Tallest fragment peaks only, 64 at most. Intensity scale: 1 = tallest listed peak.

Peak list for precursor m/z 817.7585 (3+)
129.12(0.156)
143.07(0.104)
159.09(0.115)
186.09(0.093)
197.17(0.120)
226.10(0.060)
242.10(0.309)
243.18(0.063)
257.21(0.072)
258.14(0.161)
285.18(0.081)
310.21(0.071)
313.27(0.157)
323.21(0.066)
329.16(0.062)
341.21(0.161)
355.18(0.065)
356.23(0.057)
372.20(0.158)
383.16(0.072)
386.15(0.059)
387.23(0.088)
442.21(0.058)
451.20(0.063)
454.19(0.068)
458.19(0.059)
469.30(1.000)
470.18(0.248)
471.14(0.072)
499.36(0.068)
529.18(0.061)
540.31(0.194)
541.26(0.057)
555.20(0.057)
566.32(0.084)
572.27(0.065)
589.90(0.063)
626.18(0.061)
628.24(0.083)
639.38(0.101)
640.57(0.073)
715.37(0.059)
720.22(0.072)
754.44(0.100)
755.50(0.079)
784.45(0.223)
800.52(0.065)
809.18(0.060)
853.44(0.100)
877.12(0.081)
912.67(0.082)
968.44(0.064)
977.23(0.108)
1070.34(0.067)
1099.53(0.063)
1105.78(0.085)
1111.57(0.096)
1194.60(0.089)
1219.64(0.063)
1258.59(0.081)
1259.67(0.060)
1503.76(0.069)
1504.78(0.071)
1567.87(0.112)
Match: AAVAWEAGKPLVM(ox)EEVDVAPPQK - 99%
PTMs: oxidation on M13 | Formula: C110H175N27O34S | Precursor error: +0.9 ppm | Intensity explained: 65% | Backbone bonds with an ion: 16 of 22 | Source protein: Alcohol dehydrogenase 2 (ADH2, P28032) | Position in protein: 13-35 | Stretches of unproven order: P10-V12, P21-K23
Ions assigned: 372.20 [y3]; 469.30 [y4]; 540.31 [y5]; 639.38 [y6]; 754.44 [y7]; 853.44 [y8]; 1111.57 [y10]; 1258.59 [y11]; 1567.87 [y14]; 784.45 [y14²⁺]; 566.32 [y15³⁺]; 877.12 [y16²⁺]; 912.67 [y17²⁺]; 977.23 [y18²⁺]; 1070.34 [y19²⁺]; 1105.78 [y20²⁺]; 143.07 [b2]; 242.10 [b3]; 313.27 [b4]; 499.36 [b5]; 628.24 [b6]; 129.12 [y1-H2O]; 257.21 [y2-H2O]; 258.14 [y2-NH3]; 355.18 [y3-NH3]; 451.20 [y4-H2O]; 285.18 [a4]; 159.09 [immonium W]; 470.18 [y4 13C]; 541.26 [y5 13C]; 1259.67 [y11 13C]

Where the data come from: Taxonomy: Solanum lycopersicum. Recorded for this sample: strain: Micro-Tom; material: fruit plastoglobules. The protease here was trypsin. Tandem mass spectra were obtained on Orbitrap Exploris 480. Fragment masses are of low resolution, good to about 0.5 m/z.